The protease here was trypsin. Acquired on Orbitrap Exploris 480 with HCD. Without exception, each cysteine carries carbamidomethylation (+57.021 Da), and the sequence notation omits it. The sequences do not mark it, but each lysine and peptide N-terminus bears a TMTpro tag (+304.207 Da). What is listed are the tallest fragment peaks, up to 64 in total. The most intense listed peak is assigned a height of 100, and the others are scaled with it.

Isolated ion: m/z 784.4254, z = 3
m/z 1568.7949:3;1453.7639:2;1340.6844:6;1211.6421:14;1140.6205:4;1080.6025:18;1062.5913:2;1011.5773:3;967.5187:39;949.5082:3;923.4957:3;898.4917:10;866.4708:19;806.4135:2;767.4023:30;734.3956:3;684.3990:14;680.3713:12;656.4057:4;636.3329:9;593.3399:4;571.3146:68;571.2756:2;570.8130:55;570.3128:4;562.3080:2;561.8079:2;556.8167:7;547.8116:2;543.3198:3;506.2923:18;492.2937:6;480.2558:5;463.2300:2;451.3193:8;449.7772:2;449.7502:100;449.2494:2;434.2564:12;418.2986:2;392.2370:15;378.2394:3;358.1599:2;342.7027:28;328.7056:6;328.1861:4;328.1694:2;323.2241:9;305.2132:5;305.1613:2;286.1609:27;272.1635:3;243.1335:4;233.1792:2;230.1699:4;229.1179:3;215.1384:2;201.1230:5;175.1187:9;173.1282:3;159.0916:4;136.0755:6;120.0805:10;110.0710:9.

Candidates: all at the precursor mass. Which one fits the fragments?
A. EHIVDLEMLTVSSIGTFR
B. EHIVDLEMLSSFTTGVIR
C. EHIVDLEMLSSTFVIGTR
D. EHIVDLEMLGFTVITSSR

EHIVDLEMLTVSSIGTFR (A). Matched ions (b and y): 25 for A, 20 for B, 20 for C and 20 for D.

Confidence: 0.99
What each peak is: y1 = 175.1187, y4 = 480.2558, y5 = 593.3399, y6 = 680.3713, y7 = 767.4023, y8 = 866.4708, y9 = 967.5187, y10 = 1080.6025, y11 = 1211.6421, y12 = 1340.6844, y13 = 1453.7639, y14 = 1568.7949, b1 = 434.2564, b2 = 571.3146, b2++ = 286.1609, b3 = 684.3990, b3++ = 342.7027, b4++ = 392.2370, b5 = 898.4917, b5++ = 449.7502, b6 = 1011.5773, b6++ = 506.2923, b7 = 1140.6205, b7++ = 570.8130, b8++ = 636.3329, y2-NH3 = 305.1613, y4-NH3 = 463.2300, y9-H2O = 949.5082, y10-H2O = 1062.5913, b7-H2O++ = 561.8079, b10-H2O++ = 734.3956, a2 = 543.3198, a3 = 656.4057, internal TV-CO = 173.1282, internal TV = 201.1230, internal LT = 215.1384, internal DL = 229.1179, internal LE = 243.1335, internal IVD = 328.1861, internal DLE = 358.1599, H immonium = 110.0710, F immonium = 120.0805, tag ion = 305.2132, b7-H2O++ iso1 = 562.3080